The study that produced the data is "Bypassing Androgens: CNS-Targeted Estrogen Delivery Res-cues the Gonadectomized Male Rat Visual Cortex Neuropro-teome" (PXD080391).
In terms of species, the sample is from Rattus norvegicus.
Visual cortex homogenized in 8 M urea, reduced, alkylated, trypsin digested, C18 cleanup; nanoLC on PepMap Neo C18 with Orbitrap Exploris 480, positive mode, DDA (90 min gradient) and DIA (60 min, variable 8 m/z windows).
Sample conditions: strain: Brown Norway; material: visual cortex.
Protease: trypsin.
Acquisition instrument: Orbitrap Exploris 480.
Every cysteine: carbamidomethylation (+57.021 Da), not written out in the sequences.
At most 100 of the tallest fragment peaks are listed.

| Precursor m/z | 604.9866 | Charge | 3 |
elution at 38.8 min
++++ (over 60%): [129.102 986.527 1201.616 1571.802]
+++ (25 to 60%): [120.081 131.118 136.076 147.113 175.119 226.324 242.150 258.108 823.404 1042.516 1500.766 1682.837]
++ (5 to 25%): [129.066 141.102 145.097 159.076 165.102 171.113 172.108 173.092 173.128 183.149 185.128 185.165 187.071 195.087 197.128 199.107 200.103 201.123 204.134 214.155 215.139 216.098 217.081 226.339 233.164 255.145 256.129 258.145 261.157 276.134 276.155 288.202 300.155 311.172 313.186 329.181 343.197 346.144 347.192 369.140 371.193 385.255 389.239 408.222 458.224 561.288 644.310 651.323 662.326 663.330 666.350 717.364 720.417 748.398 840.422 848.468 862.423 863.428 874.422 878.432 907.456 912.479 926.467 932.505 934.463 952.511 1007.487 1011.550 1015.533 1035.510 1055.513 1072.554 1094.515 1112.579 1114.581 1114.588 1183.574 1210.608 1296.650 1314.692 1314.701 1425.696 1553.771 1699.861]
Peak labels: y1 +K = 147.11 | y2 +E = 276.16 | y3 +L = 389.24 | y8 = 986.53 | y9 +Q = 1114.59 | y10 +S = 1201.62 | y11 +I = 1314.70 | y13 +GE = 1500.77 | y14 +A = 1571.80 | y15 +Q = 1699.86 | b2 +IQ = 242.15 | b3 +A = 313.19 | b12 = 1296.65 | y1-H2O = 129.10 | y2-H2O = 258.15 | y15-NH3 = 1682.84 | b9-NH3 = 907.46 | a2 = 214.16 | int AGE = 258.11 | int GEI = 300.16 | int ISQ-H2O = 311.17 | int ISQ = 329.18 | int EQL = 371.19 | int EISQ = 458.22
What it could be:
1. IQAGEISQPSREQLEK, 99%
Mods: none | Chemical formula: C76H129N23O28 | Monoisotopic mass: 1811.9377 Da | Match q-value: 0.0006 | Protein's organism: Rattus norvegicus | Observed mass: 1811.938 Da